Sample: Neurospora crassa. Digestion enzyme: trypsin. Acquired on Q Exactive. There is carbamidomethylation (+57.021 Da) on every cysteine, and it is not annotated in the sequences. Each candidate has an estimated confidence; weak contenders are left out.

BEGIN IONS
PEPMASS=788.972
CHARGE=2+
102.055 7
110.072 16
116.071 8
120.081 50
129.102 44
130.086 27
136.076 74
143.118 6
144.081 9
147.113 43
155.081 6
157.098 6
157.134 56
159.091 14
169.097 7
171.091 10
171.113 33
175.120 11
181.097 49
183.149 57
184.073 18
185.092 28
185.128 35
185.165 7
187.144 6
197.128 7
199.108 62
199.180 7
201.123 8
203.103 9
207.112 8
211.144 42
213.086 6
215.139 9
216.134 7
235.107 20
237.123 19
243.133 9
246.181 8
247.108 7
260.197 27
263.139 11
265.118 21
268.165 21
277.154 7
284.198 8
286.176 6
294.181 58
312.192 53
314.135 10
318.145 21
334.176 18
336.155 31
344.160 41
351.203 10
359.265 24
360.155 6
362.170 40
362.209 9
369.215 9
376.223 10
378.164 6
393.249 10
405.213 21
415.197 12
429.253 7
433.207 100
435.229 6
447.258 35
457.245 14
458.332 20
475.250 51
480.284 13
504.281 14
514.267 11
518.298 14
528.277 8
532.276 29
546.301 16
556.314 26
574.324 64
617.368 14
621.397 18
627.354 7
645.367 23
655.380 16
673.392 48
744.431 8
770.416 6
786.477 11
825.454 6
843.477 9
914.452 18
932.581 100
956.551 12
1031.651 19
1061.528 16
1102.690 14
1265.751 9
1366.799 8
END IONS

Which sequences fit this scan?
LPTYAVPTIYVVLK
Assignment confidence: 0.99

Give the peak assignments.
433.21 int. PTYA; 932.58 y8; 136.08 imm. Y; 574.32 int. PTIYV; 294.18 b3-H2O; 183.15 a2; 312.19 b3; 673.39 int. PTIYVV; 129.10 y1-H2O; 147.11 y1; 211.14 b2; 344.16 int. PTY-H2O; 362.17 int. PTY; 336.16 int. TYA; 532.28 int. PTYAV; 130.09 y1-NH3; 260.20 y2; 359.27 y3; 645.37 b6; 318.15 int. TYA-H2O; 268.17 int. AVP; 458.33 y4; 1031.65 y9; 334.18 int. YAV; 621.40 y5; 617.37 a6; 1102.69 y10; 457.25 b4-H2O; 956.55 b9; 376.22 int. IYV; 1265.75 y11; 362.21 int. YVV; 369.22 int. AVPT; 284.20 a3; 1366.80 y12; 528.28 b5-H2O; 627.35 b6-H2O; 825.45 b8-H2O

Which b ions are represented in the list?
b2, b3, b6 and b9.

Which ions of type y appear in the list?
y1, y2, y3, y4, y5, y8, y9, y10, y11 and y12.

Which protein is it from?
Alpha-aminoadipate reductase (lys-3, Q1K933), residues 582 to 595.